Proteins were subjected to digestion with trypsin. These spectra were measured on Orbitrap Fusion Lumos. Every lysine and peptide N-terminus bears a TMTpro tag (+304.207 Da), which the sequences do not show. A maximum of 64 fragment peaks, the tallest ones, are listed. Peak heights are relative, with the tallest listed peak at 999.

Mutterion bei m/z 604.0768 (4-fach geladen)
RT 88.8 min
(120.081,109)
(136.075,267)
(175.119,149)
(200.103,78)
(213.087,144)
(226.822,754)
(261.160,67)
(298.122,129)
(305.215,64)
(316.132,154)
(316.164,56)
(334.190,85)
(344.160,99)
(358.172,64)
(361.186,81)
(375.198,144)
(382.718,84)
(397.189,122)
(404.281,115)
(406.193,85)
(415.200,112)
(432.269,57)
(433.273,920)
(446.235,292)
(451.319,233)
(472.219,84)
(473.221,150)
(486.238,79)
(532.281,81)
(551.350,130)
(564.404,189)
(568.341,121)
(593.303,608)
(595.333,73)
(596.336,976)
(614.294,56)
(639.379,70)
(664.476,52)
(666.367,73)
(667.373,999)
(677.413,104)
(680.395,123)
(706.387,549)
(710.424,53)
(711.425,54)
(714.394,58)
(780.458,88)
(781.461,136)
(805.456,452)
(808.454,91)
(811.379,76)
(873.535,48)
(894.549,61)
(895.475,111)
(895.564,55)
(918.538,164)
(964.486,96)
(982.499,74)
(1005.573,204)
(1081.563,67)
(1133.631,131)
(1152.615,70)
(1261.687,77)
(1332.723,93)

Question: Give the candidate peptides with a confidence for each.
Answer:
* QYAPMSVAQQSLVLFAAER 99%

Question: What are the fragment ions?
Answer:
667.373,b3
596.336,b2
433.273,b1
593.303,y5
706.387,y6
805.456,y7
446.235,y4
136.075,Y immonium
1005.573,y9
918.538,y8
316.132,int PMS
175.119,y1
375.198,y3
1133.631,y10
298.122,int PMS-18
568.341,a2
415.200,int PMSV
120.081,F immonium
964.486,b6-18
1332.723,y12
486.238,int PMSVA
200.103,int AQ
1261.687,y11
982.499,b6
639.379,a3
261.160,int LF
1081.563,b7
358.172,y3-17
305.215,intact tag
614.294,int PMSVAQ